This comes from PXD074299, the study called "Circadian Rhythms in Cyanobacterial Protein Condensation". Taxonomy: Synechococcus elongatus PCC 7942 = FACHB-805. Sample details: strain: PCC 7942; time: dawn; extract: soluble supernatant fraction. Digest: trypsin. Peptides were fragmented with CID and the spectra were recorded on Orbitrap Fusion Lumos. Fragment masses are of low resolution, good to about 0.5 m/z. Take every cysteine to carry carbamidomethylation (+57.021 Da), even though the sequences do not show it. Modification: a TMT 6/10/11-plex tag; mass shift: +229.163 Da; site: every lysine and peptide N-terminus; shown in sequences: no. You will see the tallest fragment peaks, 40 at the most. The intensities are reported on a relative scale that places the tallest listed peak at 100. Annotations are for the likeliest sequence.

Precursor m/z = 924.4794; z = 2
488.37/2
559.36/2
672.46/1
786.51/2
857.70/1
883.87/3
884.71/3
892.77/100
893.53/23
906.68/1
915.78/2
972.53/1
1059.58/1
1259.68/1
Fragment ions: b3 = 559.36 | b4 = 672.46 | b5 = 786.51 | b6 = 972.53 | b7 = 1059.58 | b9 = 1259.68
Candidate: EEALNWSLSGPM[+15.9949]LR
Assignment confidence: 90%
Next best: -
Mods: oxidation on M12
Calculated monoisotopic mass: 1846.9450 Da
Share of listed intensity explained: 6%
Protein: NAD(P)H-quinone oxidoreductase subunit H (ndhH, Q31ME6)
Position in protein: 213-226
Organism: Synechococcus elongatus
Order taken from the database: E1-A3, L8-S9, G10-R14